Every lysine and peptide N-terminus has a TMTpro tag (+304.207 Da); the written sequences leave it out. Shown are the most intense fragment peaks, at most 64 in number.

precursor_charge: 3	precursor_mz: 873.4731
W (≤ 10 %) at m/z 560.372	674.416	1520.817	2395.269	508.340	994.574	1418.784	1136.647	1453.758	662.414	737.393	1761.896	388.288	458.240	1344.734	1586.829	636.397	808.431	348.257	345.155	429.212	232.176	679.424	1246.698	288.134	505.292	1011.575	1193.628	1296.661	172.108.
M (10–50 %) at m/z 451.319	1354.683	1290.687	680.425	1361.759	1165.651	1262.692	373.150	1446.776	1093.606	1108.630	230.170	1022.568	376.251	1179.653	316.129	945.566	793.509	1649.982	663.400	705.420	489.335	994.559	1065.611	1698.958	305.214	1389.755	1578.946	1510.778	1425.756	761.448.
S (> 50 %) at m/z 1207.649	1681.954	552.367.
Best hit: RQFASQANM(+15.99)VGPW(+31.99)IQTK
Confidence: 0.90
PTMs: oxidation on M9 and dioxidation on W13
Molecular formula: C103[13C]14H186N28[15N]4O33S
Precursor mass error: +1.6 ppm
Matched intensity: 61%
Bond coverage: 11 of 16
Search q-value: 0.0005
Interpreted peaks: 1207.65 b(8), 552.37 y(2), 451.32 y(1), 1354.68 b(9), 1290.69 b(9)-CH4SO, 680.43 y(3), 1165.65 y(7), 373.15 int. GPW(+31.99), 1446.78 b(11)-CH4SO, 1093.61 b(7), 1108.63 y(6), 1022.57 b(6), 1179.65 a(8), 316.13 int. PW(+31.99), 793.51 y(4), 663.40 y(3)-NH3, 994.56 y(5)-NH3, 1065.61 a(7), 305.21 cleaved tag, 1389.76 b(10)-CH4SO, 1510.78 b(11), 1425.76 a(10), 994.57 a(6), 1453.76 b(10), 662.41 y(3)-H2O, 1761.90 b(13)-CH4SO, 429.21 int. PW(+31.99)I, 1246.70 y(8)-H2O, 288.13 int. PW(+31.99)-CO, 1011.58 y(5)

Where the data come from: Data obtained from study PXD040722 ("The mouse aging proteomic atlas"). Sample organism: Mus musculus. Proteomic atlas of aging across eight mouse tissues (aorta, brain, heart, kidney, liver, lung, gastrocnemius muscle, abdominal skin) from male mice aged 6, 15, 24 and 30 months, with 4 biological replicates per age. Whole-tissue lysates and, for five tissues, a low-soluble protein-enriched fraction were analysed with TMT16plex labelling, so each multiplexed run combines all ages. Sample details: strain: C57BL/6J; genotype: wild type; mixed in run: ages 6, 15, 24 and 30 months. Peptides were generated by digestion with trypsin. The measurements were made on Orbitrap Fusion Lumos.